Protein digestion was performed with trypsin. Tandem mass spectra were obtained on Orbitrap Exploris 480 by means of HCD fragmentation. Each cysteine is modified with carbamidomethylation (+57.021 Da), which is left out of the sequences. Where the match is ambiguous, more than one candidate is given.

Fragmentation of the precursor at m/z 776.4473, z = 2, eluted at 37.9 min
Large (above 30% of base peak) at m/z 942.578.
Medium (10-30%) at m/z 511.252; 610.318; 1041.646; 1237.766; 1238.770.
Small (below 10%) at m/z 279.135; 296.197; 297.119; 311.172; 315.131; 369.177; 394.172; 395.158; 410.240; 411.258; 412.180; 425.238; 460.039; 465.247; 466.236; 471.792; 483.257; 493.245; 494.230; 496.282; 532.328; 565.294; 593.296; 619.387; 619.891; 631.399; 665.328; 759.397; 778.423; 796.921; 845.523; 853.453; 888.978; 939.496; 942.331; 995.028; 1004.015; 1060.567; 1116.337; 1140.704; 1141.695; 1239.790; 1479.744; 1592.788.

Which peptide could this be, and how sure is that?
EANPVVPTLVPLFR
Certainty: confident

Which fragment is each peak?
y4 532.328, y5 +V 631.399, y7 +TL 845.523, y8 +P 942.578, y8^2 471.792, y9 +V 1041.646, y10 +V 1140.704, y11 +P 1237.766, y11^2 619.387, b3 +EAN 315.131, b4 +P 412.180, b5 +V 511.252, b6 +V 610.318, b3-18 297.119, b4-18 394.172, b4-17 395.158, b5-18 493.245, b5-17 494.230, b6-17 593.296, a5 483.257, internal-PVV 296.197, internal-NPV 311.172, internal-NPVV 410.240, internal-VPTL 411.258, y11^2 iso1 619.891, y11 iso1 1238.770

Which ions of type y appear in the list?
y4, y5, y7, y8, y9, y10 and y11.

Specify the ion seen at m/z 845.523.
That's y7 at m/z 845.523, in other words the last 7 residues (TLVPLFR), charge 1+.